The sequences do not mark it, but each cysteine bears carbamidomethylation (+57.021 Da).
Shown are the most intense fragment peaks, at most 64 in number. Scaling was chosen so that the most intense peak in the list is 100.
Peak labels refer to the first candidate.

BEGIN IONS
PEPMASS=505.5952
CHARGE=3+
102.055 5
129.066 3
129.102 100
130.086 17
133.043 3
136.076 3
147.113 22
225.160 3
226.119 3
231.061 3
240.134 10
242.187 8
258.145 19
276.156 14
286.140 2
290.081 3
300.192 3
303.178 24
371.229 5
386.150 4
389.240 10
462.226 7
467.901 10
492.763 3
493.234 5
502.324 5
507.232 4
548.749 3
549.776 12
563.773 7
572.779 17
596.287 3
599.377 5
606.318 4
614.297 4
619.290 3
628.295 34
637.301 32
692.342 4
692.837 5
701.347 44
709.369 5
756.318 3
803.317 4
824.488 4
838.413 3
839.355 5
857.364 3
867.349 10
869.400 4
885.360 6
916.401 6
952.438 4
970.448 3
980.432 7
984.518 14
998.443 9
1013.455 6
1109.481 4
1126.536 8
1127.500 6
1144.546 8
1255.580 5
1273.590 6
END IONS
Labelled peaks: none
Likeliest peptide: unassigned
Neutral mass: 1513.764 Da

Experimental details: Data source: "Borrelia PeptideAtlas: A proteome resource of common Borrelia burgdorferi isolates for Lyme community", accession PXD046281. This one is from Borreliella burgdorferi. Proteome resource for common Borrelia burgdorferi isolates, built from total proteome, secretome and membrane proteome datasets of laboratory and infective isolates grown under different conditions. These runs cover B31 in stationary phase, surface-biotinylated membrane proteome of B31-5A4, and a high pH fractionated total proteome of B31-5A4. Conditions of this sample: run type: fraction series; strain: B31-5A4; extract: total proteome, high pH reversed-phase fractionation; fraction: fraction 5.